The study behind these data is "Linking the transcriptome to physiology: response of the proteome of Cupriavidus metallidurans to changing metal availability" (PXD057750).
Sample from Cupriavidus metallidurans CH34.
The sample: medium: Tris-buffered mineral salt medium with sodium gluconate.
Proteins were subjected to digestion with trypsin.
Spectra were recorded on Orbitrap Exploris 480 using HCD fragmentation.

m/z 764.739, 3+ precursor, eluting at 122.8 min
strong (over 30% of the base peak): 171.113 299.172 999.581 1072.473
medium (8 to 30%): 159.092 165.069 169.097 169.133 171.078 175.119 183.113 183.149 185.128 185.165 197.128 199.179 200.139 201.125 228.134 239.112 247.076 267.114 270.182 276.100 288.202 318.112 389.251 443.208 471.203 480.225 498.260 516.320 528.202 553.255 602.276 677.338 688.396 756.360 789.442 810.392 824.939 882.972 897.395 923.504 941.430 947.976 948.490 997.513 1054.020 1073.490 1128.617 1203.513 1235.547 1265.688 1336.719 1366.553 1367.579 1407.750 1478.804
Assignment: AVQVMDAVAAAHEPLTLADLTR (confident)
Modifications: none | Formula: C99H166N28O32S | Protein: Transcriptional regulator, IclR family (Rmet_4941, Q1LDH3) | Residues whose order the peaks leave open: A1-V2, M5-D6, A7-V8, P14-L15, L17-D19, L20-T21
Explained peaks:
* 999.581 = y9
* 299.172 = b3
* 171.113 = b2
* 1265.688 = y11
* 175.119 = y1
* 389.251 = y3
* 1128.617 = y10
* 1407.750 = y13
* 789.442 = y7
* 1336.719 = y12
* 997.513 = y19 2+
* 318.112 = internal-MDA
* 947.976 = y18 2+
* 688.396 = y6
* 1478.804 = y14
* 824.939 = y16 2+